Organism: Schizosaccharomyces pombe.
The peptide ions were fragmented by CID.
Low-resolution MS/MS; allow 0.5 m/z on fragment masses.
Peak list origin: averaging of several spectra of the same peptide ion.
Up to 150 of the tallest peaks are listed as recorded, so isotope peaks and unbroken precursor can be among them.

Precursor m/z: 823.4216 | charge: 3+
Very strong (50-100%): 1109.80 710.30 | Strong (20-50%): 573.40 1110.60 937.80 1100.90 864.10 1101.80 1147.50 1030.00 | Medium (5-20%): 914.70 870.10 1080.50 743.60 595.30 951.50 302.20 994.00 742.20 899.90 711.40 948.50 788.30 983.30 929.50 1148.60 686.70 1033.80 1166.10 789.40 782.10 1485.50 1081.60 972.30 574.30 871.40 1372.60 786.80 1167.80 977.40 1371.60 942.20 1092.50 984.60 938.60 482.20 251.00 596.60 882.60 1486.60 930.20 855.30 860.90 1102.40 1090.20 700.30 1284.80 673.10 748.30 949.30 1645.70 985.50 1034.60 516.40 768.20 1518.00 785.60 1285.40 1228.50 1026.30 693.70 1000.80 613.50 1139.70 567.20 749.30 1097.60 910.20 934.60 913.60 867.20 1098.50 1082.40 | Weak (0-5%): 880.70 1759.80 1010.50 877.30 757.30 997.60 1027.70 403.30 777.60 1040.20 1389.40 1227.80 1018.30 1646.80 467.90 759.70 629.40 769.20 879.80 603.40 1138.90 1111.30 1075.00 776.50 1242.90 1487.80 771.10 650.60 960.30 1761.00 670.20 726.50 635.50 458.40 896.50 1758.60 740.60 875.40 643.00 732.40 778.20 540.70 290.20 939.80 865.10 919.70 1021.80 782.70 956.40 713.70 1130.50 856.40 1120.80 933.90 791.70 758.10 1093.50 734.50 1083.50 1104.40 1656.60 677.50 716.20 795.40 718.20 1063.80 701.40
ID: HLC[+57.0215]AIFAGLNSGFEQIHGLLDR
Assignment confidence: 0.99
Formula: C110H170N32O31S
Theoretical neutral mass: 2467.2430 Da
Explained intensity: 44%
Bond coverage: 17 of 21
From protein: Phenylalanine--tRNA ligase beta subunit (frs1, O42849)
Protein positions: 485-506
Taxon: Schizosaccharomyces pombe
Order taken from the database: A7-L9, S11-F13
Interpreted peaks:
b2	251.00
y2	290.20
b4	482.20
y5	573.40
y5 isotope	574.30
b5	595.30
y12²⁺ or y19³⁺	686.70
y6	710.30
y6 isotope	711.40
b6	742.20
y13²⁺	743.60
y16²⁺	864.10
b16-NH3²⁺ or b16-H2O²⁺	871.40
y17²⁺	937.80
b17²⁺	948.50
y8	951.50
b18²⁺	977.40
b9	983.30
y18²⁺	994.00
y19²⁺	1030.00
b19²⁺	1033.80
y9	1080.50
y9 isotope	1081.60
b10	1097.60
y20²⁺	1109.80
b21²⁺	1147.50
y21²⁺	1166.10
y12	1371.60
y12 isotope	1372.60
y13	1485.50
y13 isotope	1486.60
b15	1645.70
b15 isotope	1646.80